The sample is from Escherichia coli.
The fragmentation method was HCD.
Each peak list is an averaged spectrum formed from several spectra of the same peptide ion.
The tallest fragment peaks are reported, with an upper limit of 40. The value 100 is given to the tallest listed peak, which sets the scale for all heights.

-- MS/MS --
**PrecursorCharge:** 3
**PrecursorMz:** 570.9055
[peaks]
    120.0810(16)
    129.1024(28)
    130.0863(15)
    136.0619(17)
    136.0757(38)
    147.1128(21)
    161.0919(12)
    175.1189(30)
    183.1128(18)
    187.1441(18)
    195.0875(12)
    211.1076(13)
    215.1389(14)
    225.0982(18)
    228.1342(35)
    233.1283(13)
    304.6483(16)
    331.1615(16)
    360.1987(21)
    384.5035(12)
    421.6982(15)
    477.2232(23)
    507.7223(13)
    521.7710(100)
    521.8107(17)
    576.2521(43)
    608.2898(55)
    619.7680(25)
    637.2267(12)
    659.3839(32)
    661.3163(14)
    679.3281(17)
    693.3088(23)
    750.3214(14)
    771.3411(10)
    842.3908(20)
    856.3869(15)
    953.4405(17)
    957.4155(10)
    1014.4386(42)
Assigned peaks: y1 at 175.1189, y3 at 360.1987, b2 at 228.1342, y5-H2O at 608.2898, y5-H2O++ at 304.6483, y6-H2O at 679.3281, y7-H2O at 842.3908, y7-H2O++ at 421.6982, y8-H2O at 957.4155, y9-H2O at 1014.4386, y9-H2O++ at 507.7223, y10-H2O++ at 576.2521, y11-H3PO4++ at 619.7680, y12-H3PO4++ at 693.3088, y13-H3PO4++ at 750.3214, b2-NH3 at 211.1076, internal-HG at 195.0875, F immonium at 120.0810, Y immonium at 136.0757
Leading candidate: LNFS[+79.9663]HGDYAEHGQR
Reliability: moderate
Other contenders: LNFSHGDY[+79.9663]AEHGQR (very weak)
Organism: Escherichia coli